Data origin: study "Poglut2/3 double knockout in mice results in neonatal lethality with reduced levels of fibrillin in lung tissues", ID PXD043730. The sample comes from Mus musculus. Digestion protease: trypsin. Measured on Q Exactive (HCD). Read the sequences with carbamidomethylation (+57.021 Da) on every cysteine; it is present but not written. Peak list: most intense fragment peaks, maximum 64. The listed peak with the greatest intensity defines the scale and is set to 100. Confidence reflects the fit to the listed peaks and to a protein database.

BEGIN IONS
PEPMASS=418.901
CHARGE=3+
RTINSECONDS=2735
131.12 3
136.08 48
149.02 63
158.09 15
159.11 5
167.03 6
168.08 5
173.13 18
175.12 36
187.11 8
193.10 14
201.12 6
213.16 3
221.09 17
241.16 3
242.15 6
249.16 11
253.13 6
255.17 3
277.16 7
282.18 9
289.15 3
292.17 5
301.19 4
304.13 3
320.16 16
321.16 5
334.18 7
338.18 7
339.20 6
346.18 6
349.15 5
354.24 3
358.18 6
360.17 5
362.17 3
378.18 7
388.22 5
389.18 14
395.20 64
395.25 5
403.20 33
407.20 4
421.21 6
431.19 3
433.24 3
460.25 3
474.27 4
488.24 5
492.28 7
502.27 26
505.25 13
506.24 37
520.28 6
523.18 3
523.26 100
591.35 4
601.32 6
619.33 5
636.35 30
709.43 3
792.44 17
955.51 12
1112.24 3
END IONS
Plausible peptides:
1. VSIYGVIQGYR, probability 0.99
Formula: C58H91N15O16 | Calculated monoisotopic mass: 1253.6768 Da | Matched intensity: 71% | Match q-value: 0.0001 | Measured neutral mass: 1253.681 Da | Residues whose order the peaks leave open: V1-S2
Fragment matches: 136.08 (Y immonium), 158.09 (y1-NH3), 159.11 (a2), 173.13 (int. SI-CO), 175.12 (y1), 187.11 (b2), 193.10 (int. YG-CO), 201.12 (int. SI), 213.16 (int. VI), 221.09 (int. YG), 242.15 (int. IQ), 249.16 (int. IY-CO), 277.16 (int. IY), 282.18 (b3-H2O), 320.16 (int. YGV), 321.16 (y2-NH3), 334.18 (int. IYG), 338.18 (y2), 349.15 (int. QGY), 378.18 (y3-NH3), 395.20 (y3), 421.21 (int. SIYG), 433.24 (int. IYGV), 492.28 (a5), 502.27 (b5-H2O), 505.25 (y4-H2O), 506.24 (y4-NH3), 520.28 (b5), 523.26 (y4), 636.35 (y5), 792.44 (y7), 955.51 (y8)